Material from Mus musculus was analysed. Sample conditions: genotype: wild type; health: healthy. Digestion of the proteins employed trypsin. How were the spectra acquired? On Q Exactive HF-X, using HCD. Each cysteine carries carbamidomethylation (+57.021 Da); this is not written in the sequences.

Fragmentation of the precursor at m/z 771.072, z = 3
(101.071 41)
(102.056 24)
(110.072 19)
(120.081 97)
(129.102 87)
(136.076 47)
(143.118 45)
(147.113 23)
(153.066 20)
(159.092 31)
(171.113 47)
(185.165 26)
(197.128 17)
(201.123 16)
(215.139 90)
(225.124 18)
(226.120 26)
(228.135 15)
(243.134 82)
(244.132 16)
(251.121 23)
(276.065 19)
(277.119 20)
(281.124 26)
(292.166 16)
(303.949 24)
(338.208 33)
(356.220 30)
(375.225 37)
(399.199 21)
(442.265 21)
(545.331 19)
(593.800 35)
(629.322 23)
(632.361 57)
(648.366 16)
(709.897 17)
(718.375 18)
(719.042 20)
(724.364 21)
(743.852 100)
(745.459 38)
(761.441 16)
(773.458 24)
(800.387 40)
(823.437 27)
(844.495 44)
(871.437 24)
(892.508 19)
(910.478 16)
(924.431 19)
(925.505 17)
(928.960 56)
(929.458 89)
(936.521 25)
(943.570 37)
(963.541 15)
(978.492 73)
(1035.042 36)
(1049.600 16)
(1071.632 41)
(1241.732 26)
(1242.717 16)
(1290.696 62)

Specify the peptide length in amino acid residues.
Number of residues: 20.

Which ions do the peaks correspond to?
147.113  y1
375.225  y3
545.331  y5
632.361  y6
745.459  y7
892.508  y8
963.541  y9
1290.696  y12
709.897  y13²⁺
871.437  y15²⁺
928.960  y16²⁺
978.492  y17²⁺
1035.042  y18²⁺
243.134  b2
356.220  b3
129.102  y1-H2O
244.132  y2-H2O
225.124  b2-H2O
338.208  b3-H2O
102.056  a1
215.139  a2
143.118  int GL-CO
171.113  int GL
201.123  int IS
276.065  int DC
292.166  int YK
120.081  F immonium
136.076  Y immonium
929.458  y16²⁺ isotope

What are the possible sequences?
1. ELLVDCYKPTEAFISGLLDK - 99%

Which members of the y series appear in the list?
y1, y3, y5, y6, y7, y8, y9, y12, y13, y15, y16, y17 and y18.

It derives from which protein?
Protein phosphatase 1 regulatory subunit 14B (Ppp1r14b, Q62084), residues 115 to 134.

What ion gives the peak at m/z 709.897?
Assignment for m/z 709.897: y13²⁺, i.e. the last 13 residues (KPTEAFISGLLDK), charge 2+.